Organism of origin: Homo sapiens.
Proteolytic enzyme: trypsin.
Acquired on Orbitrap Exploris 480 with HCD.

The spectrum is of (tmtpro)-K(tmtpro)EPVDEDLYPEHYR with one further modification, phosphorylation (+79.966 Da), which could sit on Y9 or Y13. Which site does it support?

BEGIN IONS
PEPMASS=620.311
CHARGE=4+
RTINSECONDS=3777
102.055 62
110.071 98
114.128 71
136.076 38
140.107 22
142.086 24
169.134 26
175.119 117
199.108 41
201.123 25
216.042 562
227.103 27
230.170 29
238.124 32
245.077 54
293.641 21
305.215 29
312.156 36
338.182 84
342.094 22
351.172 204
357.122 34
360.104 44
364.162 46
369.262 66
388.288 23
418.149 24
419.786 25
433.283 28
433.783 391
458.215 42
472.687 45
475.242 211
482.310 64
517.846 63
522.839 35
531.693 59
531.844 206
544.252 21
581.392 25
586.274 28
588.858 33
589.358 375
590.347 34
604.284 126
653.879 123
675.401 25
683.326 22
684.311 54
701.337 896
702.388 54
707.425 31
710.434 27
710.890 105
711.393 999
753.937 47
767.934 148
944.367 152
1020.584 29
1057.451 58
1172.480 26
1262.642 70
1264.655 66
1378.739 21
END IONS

Y9 is the site: (tmtpro)-K(tmtpro)EPVDEDLY(ph)PEHYR. The ions y5 2+ at 351.172, y3 at 475.242 and y5 at 701.337 fit Y9 and not Y13.

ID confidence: 0.99
Assignments: 102.055 -> immonium E | 110.071 -> immonium H | 136.076 -> immonium Y | 175.119 -> y1 | 199.108 -> internal-EP-CO | 216.042 -> immonium Y(ph) | 227.103 -> internal-EP | 238.124 -> y3 2+ | 245.077 -> internal-DE | 293.641 -> y4-H2O 2+ | 305.215 -> whole tag | 312.156 -> internal-PVD | 338.182 -> y2 | 342.094 -> internal-DED-H2O | 351.172 -> y5 2+ | 357.122 -> internal-LY(ph) | 360.104 -> internal-DED | 364.162 -> internal-PEH | 369.262 -> b1 2+ | 433.783 -> b2 2+ | 458.215 -> y3-NH3 | 472.687 -> y6 2+ | 475.242 -> y3 | 482.310 -> b3 2+ | 522.839 -> b4-H2O 2+ | 531.844 -> b4 2+ | 586.274 -> y4-H2O | 589.358 -> b5 2+ | 604.284 -> y4 | 653.879 -> b6 2+ | 683.326 -> y5-H2O | 684.311 -> y5-NH3 | 701.337 -> y5 | 702.388 -> b7-H2O 2+ | 711.393 -> b7 2+ | 767.934 -> b8 2+ | 944.367 -> y6 | 1057.451 -> y7 | 1172.480 -> y8